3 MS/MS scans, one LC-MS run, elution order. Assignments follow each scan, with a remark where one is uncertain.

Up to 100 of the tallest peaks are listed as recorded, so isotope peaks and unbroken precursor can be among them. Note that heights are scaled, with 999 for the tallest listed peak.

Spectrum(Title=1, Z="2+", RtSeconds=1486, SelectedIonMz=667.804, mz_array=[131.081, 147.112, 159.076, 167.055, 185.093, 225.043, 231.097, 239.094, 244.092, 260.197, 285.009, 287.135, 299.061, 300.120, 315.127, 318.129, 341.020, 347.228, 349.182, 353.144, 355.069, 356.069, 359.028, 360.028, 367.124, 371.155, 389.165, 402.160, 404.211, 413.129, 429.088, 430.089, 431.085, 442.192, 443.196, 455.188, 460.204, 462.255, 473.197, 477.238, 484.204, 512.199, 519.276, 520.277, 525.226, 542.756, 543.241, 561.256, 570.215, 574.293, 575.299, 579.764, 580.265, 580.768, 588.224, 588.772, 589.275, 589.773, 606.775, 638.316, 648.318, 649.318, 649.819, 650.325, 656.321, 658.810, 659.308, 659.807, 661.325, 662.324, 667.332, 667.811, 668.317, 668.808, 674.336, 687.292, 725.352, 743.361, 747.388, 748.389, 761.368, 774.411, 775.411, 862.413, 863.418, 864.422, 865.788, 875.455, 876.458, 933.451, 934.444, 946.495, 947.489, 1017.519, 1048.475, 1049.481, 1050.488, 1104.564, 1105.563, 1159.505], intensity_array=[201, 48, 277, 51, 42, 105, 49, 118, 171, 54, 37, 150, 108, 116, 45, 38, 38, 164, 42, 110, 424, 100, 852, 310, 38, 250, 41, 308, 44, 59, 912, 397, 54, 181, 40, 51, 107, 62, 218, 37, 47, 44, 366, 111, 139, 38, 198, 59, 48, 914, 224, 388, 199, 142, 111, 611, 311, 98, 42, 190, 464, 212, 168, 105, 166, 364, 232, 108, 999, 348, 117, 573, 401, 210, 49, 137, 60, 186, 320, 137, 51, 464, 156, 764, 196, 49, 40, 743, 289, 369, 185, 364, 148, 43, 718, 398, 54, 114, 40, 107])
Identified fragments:
y1: 147.112
y2: 260.197
y3: 347.228
y4: 462.255
y5: 519.276
y6: 648.318
y7: 747.388
y8: 862.413
y9: 933.451
y10: 1048.475
y11^2+: 588.772
b2: 159.076
b3: 287.135
b4: 402.160
b5: 473.197
b6: 588.224
b7: 687.292
y11-17: 1159.505
y11-18^2+: 579.764
b5-18: 455.188
b6-18: 570.215
a2: 131.081
internal AQD: 315.127
y5 isotope: 520.277
y11-18^2+ isotope: 580.265
y11-18^2+ 2nd isotope: 580.768
y11^2+ isotope: 589.275
y11^2+ 2nd isotope: 589.773
y6 isotope: 649.318
y6 2nd isotope: 650.325
y7 isotope: 748.389
y8 isotope: 863.418
y8 2nd isotope: 864.422
y10 isotope: 1049.481
y10 2nd isotope: 1050.488
Possible sequences:
#1 SAQDADVEGN(+0.98)SLK	0.99
Elemental formula: C53H87N15O25
Protein's organism: Homo sapiens

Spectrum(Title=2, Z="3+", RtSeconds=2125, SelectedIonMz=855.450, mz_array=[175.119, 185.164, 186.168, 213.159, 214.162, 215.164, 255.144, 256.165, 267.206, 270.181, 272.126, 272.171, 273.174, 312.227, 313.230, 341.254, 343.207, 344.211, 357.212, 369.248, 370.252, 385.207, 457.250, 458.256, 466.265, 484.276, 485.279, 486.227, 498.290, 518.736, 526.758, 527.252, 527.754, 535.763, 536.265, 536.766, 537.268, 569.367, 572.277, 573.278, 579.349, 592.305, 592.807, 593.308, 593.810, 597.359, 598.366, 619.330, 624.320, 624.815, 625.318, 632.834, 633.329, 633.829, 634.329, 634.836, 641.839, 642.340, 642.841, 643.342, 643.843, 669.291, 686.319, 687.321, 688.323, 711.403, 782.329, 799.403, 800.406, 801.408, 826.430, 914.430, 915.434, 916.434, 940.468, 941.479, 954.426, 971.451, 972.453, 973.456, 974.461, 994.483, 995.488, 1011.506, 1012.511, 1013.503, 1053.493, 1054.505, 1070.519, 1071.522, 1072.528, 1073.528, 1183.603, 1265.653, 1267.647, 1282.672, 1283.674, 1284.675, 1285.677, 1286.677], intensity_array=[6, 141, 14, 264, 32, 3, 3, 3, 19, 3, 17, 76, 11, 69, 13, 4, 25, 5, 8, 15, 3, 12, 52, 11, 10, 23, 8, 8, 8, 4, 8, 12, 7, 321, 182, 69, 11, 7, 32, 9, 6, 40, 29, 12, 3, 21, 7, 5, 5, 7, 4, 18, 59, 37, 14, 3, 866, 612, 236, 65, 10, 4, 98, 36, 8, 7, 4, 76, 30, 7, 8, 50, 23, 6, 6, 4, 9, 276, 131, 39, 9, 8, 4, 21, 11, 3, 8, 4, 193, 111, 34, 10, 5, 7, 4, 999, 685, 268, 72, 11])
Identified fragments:
y1: 175.119
y2: 272.171
y3: 343.207
y4: 457.250
y5: 572.277
y6: 686.319
y7: 799.403
y8: 914.430
y9: 971.451
y9^2+: 486.227
y10: 1070.519
y10^2+: 535.763
y11: 1183.603
y11^2+: 592.305
b13: 1282.672
b13^2+: 641.839
y2-17: 255.144
y6-17: 669.291
y9-17: 954.426
y10-17: 1053.493
y10-18^2+: 526.758
y10-17^2+: 527.252
b13-17: 1265.653
b13-18^2+: 632.834
b13-17^2+: 633.329
internal VL-28: 185.164
internal VL: 213.159
internal LVG: 270.181
internal VGD: 272.126
internal VLV: 312.227
internal VLVG: 369.248
internal LVGD: 385.207
internal VL-28 isotope: 186.168
internal VL isotope: 214.162
internal VL 2nd isotope: 215.164
y2 isotope: 273.174
internal VLV isotope: 313.230
y3 isotope: 344.211
internal VLVG isotope: 370.252
y4 isotope: 458.256
y10-17^2+ isotope: 527.754
y10^2+ isotope: 536.265
y10^2+ 2nd isotope: 536.766
y10^2+ 3rd isotope: 537.268
y5 isotope: 573.278
y11^2+ isotope: 592.807
y11^2+ 2nd isotope: 593.308
y11^2+ 3rd isotope: 593.810
b13-17^2+ isotope: 633.829
b13-17^2+ 2nd isotope: 634.329
b13-17^2+ 3rd isotope: 634.836
b13^2+ isotope: 642.340
b13^2+ 2nd isotope: 642.841
b13^2+ 3rd isotope: 643.342
y6 isotope: 687.321
y6 2nd isotope: 688.323
y7 isotope: 800.406
y7 2nd isotope: 801.408
y8 isotope: 915.434
y8 2nd isotope: 916.434
y9 isotope: 972.453
y9 2nd isotope: 973.456
y9 3rd isotope: 974.461
y10-17 isotope: 1054.505
y10 isotope: 1071.522
y10 2nd isotope: 1072.528
y10 3rd isotope: 1073.528
b13 isotope: 1283.674
b13 2nd isotope: 1284.675
b13 3rd isotope: 1285.677
Possible sequences:
#1 QGSPALSAN(+0.98)VSLRVLVGDLNDNAPR	0.50
#2 Q(+0.98)GSPALSANVSLRVLVGDLNDNAPR	0.40
Localization is not certain.

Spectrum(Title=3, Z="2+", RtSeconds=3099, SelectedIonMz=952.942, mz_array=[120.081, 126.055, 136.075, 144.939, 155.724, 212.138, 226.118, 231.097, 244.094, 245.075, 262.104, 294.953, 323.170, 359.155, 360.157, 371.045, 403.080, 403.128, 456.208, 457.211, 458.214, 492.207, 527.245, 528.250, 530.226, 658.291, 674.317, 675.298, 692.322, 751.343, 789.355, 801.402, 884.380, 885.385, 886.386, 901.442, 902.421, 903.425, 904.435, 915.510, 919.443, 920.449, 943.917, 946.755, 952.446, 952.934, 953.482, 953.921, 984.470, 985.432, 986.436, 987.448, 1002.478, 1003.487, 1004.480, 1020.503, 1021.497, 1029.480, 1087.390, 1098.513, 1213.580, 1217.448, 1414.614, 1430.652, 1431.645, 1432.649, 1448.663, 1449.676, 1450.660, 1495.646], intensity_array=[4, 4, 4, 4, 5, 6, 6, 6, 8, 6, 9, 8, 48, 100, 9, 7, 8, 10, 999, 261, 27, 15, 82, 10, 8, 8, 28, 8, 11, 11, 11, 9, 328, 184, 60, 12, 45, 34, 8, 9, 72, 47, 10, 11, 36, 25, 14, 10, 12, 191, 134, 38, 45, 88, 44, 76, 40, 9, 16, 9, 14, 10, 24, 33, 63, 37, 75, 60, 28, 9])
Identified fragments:
y2: 262.104
y3: 359.155
y4: 456.208
y5: 527.245
y6: 658.291
y8: 884.380
y9: 985.432
y10: 1098.513
b2: 231.097
b4: 492.207
b6: 692.322
b8: 919.443
b9: 1020.503
b13: 1448.663
y2-18: 244.094
y2-17: 245.075
b6-18: 674.317
b6-17: 675.298
b8-18: 901.442
b8-17: 902.421
b9-18: 1002.478
b13-18: 1430.652
b13-17: 1431.645
precursor-17^2+: 943.917
internal PQ: 226.118
internal PPQ: 323.170
Imm-F: 120.081
y3 isotope: 360.157
y4 isotope: 457.211
y4 2nd isotope: 458.214
y5 isotope: 528.250
y8 isotope: 885.385
y8 2nd isotope: 886.386
b8-17 isotope: 903.425
b8-17 2nd isotope: 904.435
b8 isotope: 920.449
y9 isotope: 986.436
y9 2nd isotope: 987.448
b9-18 isotope: 1003.487
b13-17 isotope: 1432.649
b13 isotope: 1449.676
Possible sequences:
#1 TEFNSLNLTPEMAPPQD with an M+1 precursor	0.90
Elemental formula: C82H126N20O30S
Protein's organism: Homo sapiens

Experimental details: The analysed material came from Homo sapiens. How were the ions fragmented? By HCD.